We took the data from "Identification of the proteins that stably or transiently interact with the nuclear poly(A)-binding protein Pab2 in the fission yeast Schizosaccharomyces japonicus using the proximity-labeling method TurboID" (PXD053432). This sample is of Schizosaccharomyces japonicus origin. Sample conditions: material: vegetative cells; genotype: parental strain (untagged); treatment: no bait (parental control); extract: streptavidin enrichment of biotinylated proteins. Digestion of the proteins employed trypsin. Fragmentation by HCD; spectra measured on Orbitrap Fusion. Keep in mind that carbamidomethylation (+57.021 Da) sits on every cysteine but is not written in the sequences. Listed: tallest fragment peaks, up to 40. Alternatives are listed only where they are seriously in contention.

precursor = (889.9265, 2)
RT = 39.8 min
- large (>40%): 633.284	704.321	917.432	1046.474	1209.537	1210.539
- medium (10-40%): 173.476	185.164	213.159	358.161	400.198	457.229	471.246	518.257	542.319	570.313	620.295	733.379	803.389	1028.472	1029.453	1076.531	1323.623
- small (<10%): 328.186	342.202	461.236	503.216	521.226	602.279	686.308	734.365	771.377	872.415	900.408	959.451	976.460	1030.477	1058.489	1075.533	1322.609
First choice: VLEDLYENVAN(deam)GNEAK - firm, 99%
Molecular formula: C76H119N19O30; Monoisotopic mass: 1777.8370 Da; Protein match: Ketol-acid reductoisomerase, mitochondrial (ilv5, B6JVI5); Protein positions: 366-381; Neutral mass: 1777.838 Da
What each peak is: [(704.321, "y7"), (633.284, "y6"), (1046.474, "y10"), (1210.539, "y11 M+1"), (1209.537, "y11"), (917.432, "y9"), (518.257, "y5"), (457.229, "b4"), (185.164, "a2"), (358.161, "int(LED)"), (803.389, "y8"), (213.159, "b2"), (570.313, "b5"), (542.319, "a5"), (1028.472, "y10-H2O"), (471.246, "int(LEDL)"), (1029.453, "y10-NH3"), (733.379, "b6"), (976.460, "b8"), (342.202, "b3"), (1075.533, "b9"), (521.226, "int(EDLY)"), (461.236, "y4"), (686.308, "y7-H2O"), (900.408, "y9-NH3")]